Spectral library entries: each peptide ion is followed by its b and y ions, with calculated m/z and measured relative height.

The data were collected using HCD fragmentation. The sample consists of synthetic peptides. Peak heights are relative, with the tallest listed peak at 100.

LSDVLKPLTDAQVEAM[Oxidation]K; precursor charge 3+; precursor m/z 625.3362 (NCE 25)
147.113	5	y_1
201.123	44	b_2
294.148	4	y_2
297.152	4	y_5++
316.150	27	b_3
361.181	7	y_6++
365.185	11	y_3
396.700	5	y_7++
415.219	25	b_4
454.213	2	y_8++
494.228	36	y_4
504.737	3	y_9++
528.303	16	b_5
541.808	11	b_10++
577.327	7	b_11++
593.296	49	y_5
609.805	19	y_11++
641.356	12	b_12++
656.398	4	b_6
673.853	27	y_12++
690.890	3	b_13++
721.355	22	y_6
730.395	42	y_13++
753.451	1	b_7
755.412	2	b_14++
779.929	20	y_14++
790.930	1	b_15++
792.392	12	y_7
837.443	100	y_15++
866.535	6	b_8
880.959	77	y_16++
907.419	11	y_8
967.582	5	b_9
1008.467	5	y_9
1082.609	11	b_10
1121.551	1	y_10
1153.646	9	b_11
1218.604	26	y_11
1281.705	4	b_12

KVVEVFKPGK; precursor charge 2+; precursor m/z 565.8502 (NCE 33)
147.113	13	y_1
204.134	15	y_2
228.171	24	b_2
301.187	85	y_3
327.239	15	b_3
429.282	22	y_4
452.269	7	y_8++
456.282	9	b_4
501.803	15	y_9++
555.350	13	b_5
576.350	24	y_5
675.419	28	y_6
702.419	13	b_6
804.461	48	y_7
830.513	15	b_7
903.530	100	y_8
984.588	4	b_9
1002.598	33	y_9

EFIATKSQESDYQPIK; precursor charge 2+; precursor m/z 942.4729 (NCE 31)
147.113	16	y_1
277.118	49	b_2
357.250	100	y_3
390.202	29	b_3
461.239	13	b_4
485.308	3	y_4
562.287	5	b_5
648.372	27	y_5
661.833	11	y_11++
712.357	16	y_12++
747.875	19	y_13++
763.398	3	y_6
777.414	3	b_7
804.417	19	y_14++
812.878	3	b_14++
850.430	14	y_7
877.952	10	y_15++
905.473	3	b_8
979.473	13	y_8
1107.532	11	y_9
1194.564	62	y_10
1236.574	10	b_11
1322.659	19	y_11
1423.706	17	y_12
1494.743	13	y_13
1527.696	5	b_13

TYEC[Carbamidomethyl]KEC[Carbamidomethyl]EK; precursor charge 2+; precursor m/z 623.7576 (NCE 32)
147.113	99	y_1
265.118	78	b_2
436.186	26	y_3
565.229	28	y_4
573.234	62	y_8++
693.324	35	y_5
853.354	83	y_6
982.397	100	y_7

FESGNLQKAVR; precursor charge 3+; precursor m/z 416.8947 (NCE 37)
175.119	68	y_1
237.163	2	y_4++
274.187	23	y_2
277.118	14	b_2
301.193	2	y_5++
345.224	80	y_3
357.735	11	y_6++
414.756	8	y_7++
443.267	14	y_8++
473.319	100	y_4
486.783	21	y_9++
551.304	3	y_10++
601.378	100	y_5
714.462	45	y_6
828.505	12	y_7
885.526	18	y_8
972.559	4	y_9

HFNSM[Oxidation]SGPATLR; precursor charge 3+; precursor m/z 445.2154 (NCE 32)
175.119	17	y_1
243.608	1	b_4++
279.174	27	y_5++
285.135	21	b_2
288.203	4	y_2
307.685	3	y_6++
317.126	4	b_5++
360.642	2	b_6++
389.251	21	y_3
399.178	9	b_3
460.288	38	y_4
486.210	31	b_4
557.341	100	y_5
614.362	23	y_6
633.245	9	b_5
701.394	26	y_7
777.298	4	b_7

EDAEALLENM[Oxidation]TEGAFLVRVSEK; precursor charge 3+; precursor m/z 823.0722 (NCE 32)
147.113	30	y_1
245.077	70	b_2
316.114	66	b_3
363.187	23	y_3
445.157	27	b_4
462.256	16	y_4
516.194	25	b_5
618.357	45	y_5
629.278	14	b_6
717.425	32	y_6
741.885	15	y_13++
798.906	28	y_14++
830.509	42	y_7
863.427	29	y_15++
919.969	85	y_16++
976.512	37	y_17++
1012.030	29	y_18++
1048.615	18	y_9
1105.636	100	y_10
1234.679	49	y_11
1335.727	53	y_12